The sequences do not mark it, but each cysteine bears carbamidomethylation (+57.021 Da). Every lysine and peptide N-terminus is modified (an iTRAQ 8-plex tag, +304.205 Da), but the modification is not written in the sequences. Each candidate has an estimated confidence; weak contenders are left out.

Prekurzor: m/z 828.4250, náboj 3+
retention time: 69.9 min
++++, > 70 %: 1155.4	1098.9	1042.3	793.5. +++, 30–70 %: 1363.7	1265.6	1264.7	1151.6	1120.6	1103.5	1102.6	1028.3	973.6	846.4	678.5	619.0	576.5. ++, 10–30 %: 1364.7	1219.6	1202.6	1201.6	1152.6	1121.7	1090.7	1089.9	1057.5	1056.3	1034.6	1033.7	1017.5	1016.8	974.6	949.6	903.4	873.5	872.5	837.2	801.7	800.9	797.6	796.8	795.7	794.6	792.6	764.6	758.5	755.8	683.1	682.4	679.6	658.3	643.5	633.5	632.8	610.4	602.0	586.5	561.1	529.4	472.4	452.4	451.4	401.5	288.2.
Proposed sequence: MLLDPM[+31.9898]GGIVM[+15.9949]TNDGNAILR
Conf.: probable
PTMs: dioxidation on M6 and oxidation on M11 | Elemental formula: C97[13C]7H179N28[15N]O34S3 | Matched intensity: 53% | Bond coverage: 12 of 19 | Source protein: T-complex protein 1 subunit gamma (Cct3, Q6P502) | Residues: 49-68
Ions assigned:
* 288.2 = y2
* 401.5 = y3
* 472.4 = y4
* 561.1 = y10^2
* 576.5 = b8^2
* 586.5 = y5
* 610.4 = y11^2
* 643.5 = y6
* 682.4 = b10^2
* 755.8 = b11^2
* 758.5 = y7
* 872.5 = y8
* 949.6 = b15^2
* 973.6 = y9
* 974.6 = y9 13C
* 1042.3 = b17^2
* 1098.9 = b18^2
* 1120.6 = y10
* 1121.7 = y10 13C
* 1151.6 = b8
* 1152.6 = b8 13C
* 1155.4 = b19^2
* 1201.6 = y11-H2O
* 1202.6 = y11-H2O 13C
* 1219.6 = y11
* 1264.7 = b9
* 1265.6 = b9 13C
* 1363.7 = b10
* 1364.7 = b10 13C

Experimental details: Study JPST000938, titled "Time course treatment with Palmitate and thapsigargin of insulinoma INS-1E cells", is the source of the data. The sample derives from Rattus rattus. Conditions of this sample: material: INS-1E insulinoma cells; strain: INS-1E. The proteins were cleaved with trypsin. Precursors were fragmented using CID; instrument: LTQ Orbitrap Velos. MS2 resolution: low (0.5 m/z tolerance).